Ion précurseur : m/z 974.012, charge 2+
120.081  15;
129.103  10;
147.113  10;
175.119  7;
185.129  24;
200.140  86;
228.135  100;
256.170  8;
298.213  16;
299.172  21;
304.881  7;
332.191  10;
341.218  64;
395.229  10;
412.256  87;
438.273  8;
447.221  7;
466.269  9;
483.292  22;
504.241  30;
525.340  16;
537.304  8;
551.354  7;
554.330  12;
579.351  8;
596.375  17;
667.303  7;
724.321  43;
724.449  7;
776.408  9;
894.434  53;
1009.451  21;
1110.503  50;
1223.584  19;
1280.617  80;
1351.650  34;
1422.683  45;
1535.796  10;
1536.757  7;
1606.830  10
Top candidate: NIIALAAGITDGLGYGDNAK
Confidence: high, 99%
Modifications: none; Chemical formula: C85H139N23O29; Monoisotopic mass: 1946.0109 Da; Explained intensity: 86%; Bond coverage: 16 of 19; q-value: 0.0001; Protein match: Glycerol-3-phosphate dehydrogenase [NAD(P)+] (gpsA, P46919); Location: 193-212; Measured neutral mass: 1946.009 Da; Order not shown by the fragments: N1-I2, G12-L13, N18-A19
Ions assigned:
228.135,b2
412.256,b4
200.140,a2
1280.617,y13
341.218,b3
894.434,y9
1110.503,y11
1422.683,y15
724.321,y7
1351.650,y14
504.241,y5
185.129,internal IA
1009.451,y10
1223.584,y12
596.375,b6
298.213,internal IIA
525.340,b5
129.103,y1-H2O
395.229,b4-NH3
1535.796,y16
1606.830,y17
147.113,y1
332.191,y3
579.351,b6-NH3
447.221,y4
667.303,y6
724.449,b8

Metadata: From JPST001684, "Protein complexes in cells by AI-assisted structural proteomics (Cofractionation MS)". Sampled organism(s): Bacillus subtilis subsp. subtilis str. 168. Sample details: strain: 168. Proteins were digested with trypsin. These spectra were measured on Q Exactive.